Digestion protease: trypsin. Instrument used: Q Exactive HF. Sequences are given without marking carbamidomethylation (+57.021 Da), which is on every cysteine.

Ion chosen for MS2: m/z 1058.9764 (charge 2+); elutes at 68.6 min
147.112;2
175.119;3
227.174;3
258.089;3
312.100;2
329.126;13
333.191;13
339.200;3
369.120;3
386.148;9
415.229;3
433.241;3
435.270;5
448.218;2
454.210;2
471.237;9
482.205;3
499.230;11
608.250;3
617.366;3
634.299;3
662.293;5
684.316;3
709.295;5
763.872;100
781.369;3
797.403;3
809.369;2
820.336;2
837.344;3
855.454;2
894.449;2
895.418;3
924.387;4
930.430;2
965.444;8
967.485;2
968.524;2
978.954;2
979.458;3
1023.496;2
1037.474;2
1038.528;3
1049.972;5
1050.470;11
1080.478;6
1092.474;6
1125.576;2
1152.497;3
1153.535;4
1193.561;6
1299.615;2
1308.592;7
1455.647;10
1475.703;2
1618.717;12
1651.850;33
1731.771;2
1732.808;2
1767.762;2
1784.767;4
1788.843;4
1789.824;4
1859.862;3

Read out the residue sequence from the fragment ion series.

The precursor at m/z 1058.9764 with charge 2+ has a neutral mass of 2115.938 Da.

y series, reading in from the C-terminus, initial value water plus a proton (19.018):
y1 147.112: +128.094 = K
y2 333.191: +186.079 = W
y3 448.218: +115.027 = D
y4 608.250: +160.032 = C(+57.02)
y5 709.295: +101.045 = T
y6 837.344: +128.049 = Q
y7 965.444: +128.100 = K
y8 1080.478: +115.034 = D
y9 1193.561: +113.083 = L/I
y10 1308.592: +115.031 = D
y11 1455.647: +147.055 = F
y12 1618.717: +163.070 = Y
y? 1859.862: +241.145 = maybe L/I + Q; order not shown
Remaining mass between the last y ion and MH+: 257.08 = maybe C(+57.02) + P, or E + Q; order not shown

b ladder from the N-terminus, baseline proton = 1.007:
b2 258.089: +257.082 = maybe C(+57.02) + P, or E + Q; order not shown
b3 329.126: +71.037 = A
b4 386.148: +57.022 = G
b5 499.230: +113.082 = L/I
b6 662.293: +163.063 = Y
b7 809.369: +147.076 = F
b8 924.387: +115.018 = D
b9 1037.474: +113.087 = L/I
b10 1152.497: +115.023 = D
b? 1784.767: +632.270 = residues not identified by this step
What is left from the last b ion to MH+ less water: 314.17 = maybe K + W; order not shown

Reading, N- to C-terminus: <gap 257.082>AGLYFDLDKQTCDWK (unresolved stretches are given as masses). Leu and Ile weigh the same, so both are written L.

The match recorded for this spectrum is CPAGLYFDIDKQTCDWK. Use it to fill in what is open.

257.082: C(cam)P, 257.083 by calculation
Total: 2115.939 Da calculated, 2115.938 Da from the precursor.

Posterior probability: 99%
Fragment assignments: y1+ 147.112; b2+ 258.089; b3+ 329.126; y2+ 333.191; internal PAGL 339.200; b4+ 386.148; y3+ 448.218; a5+ 471.237; b5+ 499.230; y4+ 608.250; a6+ 634.299; b6+ 662.293; y5+ 709.295; a7+ 781.369; b7+ 809.369; y6-NH3+ 820.336; y6+ 837.344; b8+ 924.387; y15++ 930.430; y7+ 965.444; y16++ 978.954; y16++ isotope 979.458; b9+ 1037.474; p-H2O++ 1049.972; p-NH3++ 1050.470; y8+ 1080.478; b10+ 1152.497; y9+ 1193.561; y10+ 1308.592; y11+ 1455.647; y12+ 1618.717; b15+ 1784.767; y14+ 1788.843; y15+ 1859.862